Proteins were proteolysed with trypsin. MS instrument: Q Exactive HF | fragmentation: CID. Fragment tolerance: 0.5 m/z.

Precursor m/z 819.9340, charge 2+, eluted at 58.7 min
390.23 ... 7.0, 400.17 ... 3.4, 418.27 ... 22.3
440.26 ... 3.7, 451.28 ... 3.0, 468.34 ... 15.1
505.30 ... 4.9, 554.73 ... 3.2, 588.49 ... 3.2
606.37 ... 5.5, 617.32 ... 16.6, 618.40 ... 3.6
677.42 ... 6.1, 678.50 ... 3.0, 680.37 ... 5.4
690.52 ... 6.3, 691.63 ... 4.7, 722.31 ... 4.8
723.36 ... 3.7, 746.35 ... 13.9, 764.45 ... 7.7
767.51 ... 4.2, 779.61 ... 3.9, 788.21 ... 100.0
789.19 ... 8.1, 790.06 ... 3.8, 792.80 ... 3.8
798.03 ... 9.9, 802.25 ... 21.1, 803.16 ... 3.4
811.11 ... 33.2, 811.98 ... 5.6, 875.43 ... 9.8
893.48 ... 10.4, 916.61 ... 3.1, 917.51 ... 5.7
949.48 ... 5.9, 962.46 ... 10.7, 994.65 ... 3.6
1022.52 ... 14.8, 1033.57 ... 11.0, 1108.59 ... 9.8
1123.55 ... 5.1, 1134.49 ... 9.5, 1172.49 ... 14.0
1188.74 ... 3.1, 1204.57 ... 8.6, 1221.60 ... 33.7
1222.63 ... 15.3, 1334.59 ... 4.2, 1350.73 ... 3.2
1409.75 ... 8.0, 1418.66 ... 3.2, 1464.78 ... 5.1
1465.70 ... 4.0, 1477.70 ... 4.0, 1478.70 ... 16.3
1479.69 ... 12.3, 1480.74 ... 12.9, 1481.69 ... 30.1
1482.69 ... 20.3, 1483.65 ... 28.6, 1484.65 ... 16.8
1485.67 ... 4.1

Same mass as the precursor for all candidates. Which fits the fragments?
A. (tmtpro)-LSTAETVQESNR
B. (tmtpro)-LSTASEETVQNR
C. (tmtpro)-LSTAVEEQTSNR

Chosen: B ((tmtpro)-LSTASEETVQNR). b and y ions matched in the spectrum: 10 for A, 17 for B and 10 for C.

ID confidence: 99%
Labelled peaks:
617.32 y(5)
746.35 y(6)
875.43 y(7)
962.46 y(8)
1033.57 y(9)
1134.49 y(10)
1221.60 y(11)
418.27 b(1)
505.30 b(2)
606.37 b(3)
677.42 b(4)
764.45 b(5)
893.48 b(6)
1022.52 b(7)
1123.55 b(8)
1350.73 b(10)
1464.78 b(11)
400.17 y(3)-NH3
588.49 b(3)-H2O
390.23 a(1)
1204.57 y(11)-NH3 or b(9)-H2O
811.11 p-H2O 2+
618.40 y(5) iso1
678.50 b(4) iso1
1465.70 b(11) iso1